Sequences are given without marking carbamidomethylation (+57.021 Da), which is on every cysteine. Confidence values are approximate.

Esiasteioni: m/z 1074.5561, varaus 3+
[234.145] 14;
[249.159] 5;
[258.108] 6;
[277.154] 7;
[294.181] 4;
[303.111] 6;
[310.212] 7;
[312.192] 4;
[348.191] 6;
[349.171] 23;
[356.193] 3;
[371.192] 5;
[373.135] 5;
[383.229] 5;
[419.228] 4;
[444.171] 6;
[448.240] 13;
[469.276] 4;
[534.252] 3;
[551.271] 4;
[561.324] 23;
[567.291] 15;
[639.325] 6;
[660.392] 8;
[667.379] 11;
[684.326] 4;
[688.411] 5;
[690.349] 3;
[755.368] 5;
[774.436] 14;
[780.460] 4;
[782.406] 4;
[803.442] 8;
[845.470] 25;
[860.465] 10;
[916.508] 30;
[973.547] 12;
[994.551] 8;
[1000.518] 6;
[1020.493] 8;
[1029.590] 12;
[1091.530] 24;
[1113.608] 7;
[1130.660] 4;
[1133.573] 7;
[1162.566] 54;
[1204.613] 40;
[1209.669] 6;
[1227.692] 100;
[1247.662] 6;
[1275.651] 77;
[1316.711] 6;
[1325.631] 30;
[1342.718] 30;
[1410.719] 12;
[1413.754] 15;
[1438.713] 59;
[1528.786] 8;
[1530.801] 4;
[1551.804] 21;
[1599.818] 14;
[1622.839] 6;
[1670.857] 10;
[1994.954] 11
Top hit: IPVLGHADGLCAAYLAADADPTLAANVLVDSK (secure)
Mods: only the fixed ones | Matched intensity: 79% | Cleavages seen: 24 of 31 | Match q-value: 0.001
Fragment ions: y2 = 234.145, int YL-CO = 249.159, int AAD = 258.108, int YL = 277.154, int PTL-H2O = 294.181, int CAA = 303.111, b3 = 310.212, int PTL = 312.192, int AYL = 348.191, y3 = 349.171, int AANV = 356.193, int LAAD = 371.192, int ADAD = 373.135, int PTLA = 383.229, int AAYL = 419.228, y4 = 448.240, y5 = 561.324, b11++ = 567.291, y6 = 660.392, b7 = 688.411, y7 = 774.436, b8 = 803.442, y8 = 845.470, b9 = 860.465, y9 = 916.508, b10 = 973.547, y20-H2O++ = 1000.518, y10 = 1029.590, y11-NH3 = 1113.608, b11 = 1133.573, b12 = 1204.613, y12-H2O = 1209.669, y12 = 1227.692, a13 = 1247.662, b13 = 1275.651, y13 = 1342.718, a14 = 1410.719, y14 = 1413.754, b14 = 1438.713, y15 = 1528.786, b15 = 1551.804, y16 = 1599.818, b16 = 1622.839, y17 = 1670.857, b20 = 1994.954

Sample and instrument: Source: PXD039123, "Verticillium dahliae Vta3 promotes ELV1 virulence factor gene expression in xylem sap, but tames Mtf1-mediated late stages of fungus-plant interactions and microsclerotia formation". The sample comes from Verticillium dahliae JR2. Proteins were proteolysed with trypsin. MS used: Q Exactive HF. Multiply charged fragments may be listed at their singly charged m/z, since the data were charge-deconvoluted.